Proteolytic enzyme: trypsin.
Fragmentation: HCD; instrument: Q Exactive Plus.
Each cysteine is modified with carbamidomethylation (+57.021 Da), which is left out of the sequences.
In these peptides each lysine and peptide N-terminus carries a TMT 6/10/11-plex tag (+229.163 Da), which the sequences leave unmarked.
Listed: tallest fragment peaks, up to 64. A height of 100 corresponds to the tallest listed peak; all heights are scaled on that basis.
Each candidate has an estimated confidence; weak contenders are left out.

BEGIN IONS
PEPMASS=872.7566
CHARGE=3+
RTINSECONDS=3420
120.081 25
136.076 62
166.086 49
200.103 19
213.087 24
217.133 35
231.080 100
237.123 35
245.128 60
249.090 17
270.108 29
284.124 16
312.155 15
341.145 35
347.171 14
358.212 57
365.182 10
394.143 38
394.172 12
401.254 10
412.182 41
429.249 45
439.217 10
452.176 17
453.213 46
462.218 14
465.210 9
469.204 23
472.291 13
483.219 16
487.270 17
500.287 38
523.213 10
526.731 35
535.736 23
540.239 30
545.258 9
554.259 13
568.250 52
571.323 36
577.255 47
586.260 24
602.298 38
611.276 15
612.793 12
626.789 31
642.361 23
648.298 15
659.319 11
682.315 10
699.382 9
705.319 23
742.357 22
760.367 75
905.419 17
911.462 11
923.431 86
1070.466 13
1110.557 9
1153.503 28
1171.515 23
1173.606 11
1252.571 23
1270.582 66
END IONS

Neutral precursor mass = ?
Subtract 1.00728 from the m/z and multiply the result by 3: 2615.248 Da.

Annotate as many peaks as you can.
166.086: y(1) +F
237.123: y(2) +A
365.182: y(3) +Q
648.298: y(6) +PDA
705.319: y(7) +G
487.270: b(3) +DAA
602.298: b(4) +D
659.319: b(5) +G
760.367: b(6) +T
923.431: b(7) +Y
1070.466: b(8) +M[+15.9949]
1171.515: b(9) +T
1270.582: b(10) +V
347.171: y(3)-H2O
742.357: b(6)-H2O
905.419: b(7)-H2O
1153.503: b(9)-H2O
1252.571: b(10)-H2O
200.103: AAG internal
270.108: GPD internal
284.124: PDA internal
341.145: AGPD internal
358.212: PFL internal
412.182: PDAQ internal
429.249: PFLA internal
483.219: PDAQA internal
500.287: PFLAA internal
571.323: PFLAAA internal
120.081: immonium F
136.076: immonium Y

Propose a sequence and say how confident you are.
DAADGTYM[+15.9949]TVPFLAAAAGPDAQAF
Conf.: 99%
Lower-ranked matches: none close

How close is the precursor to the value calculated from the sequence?
The calculated m/z comes out at 872.7545, for an error of +2.4 ppm.

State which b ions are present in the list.
b3, b4, b5, b6, b7, b8, b9 and b10.

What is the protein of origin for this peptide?
Branched-chain amino acid ABC transporter substrate-binding protein (E8L03_05720, A0ABX6NFS6), residues 269 to 292; the same sequence is also encoded elsewhere (other genes: 1).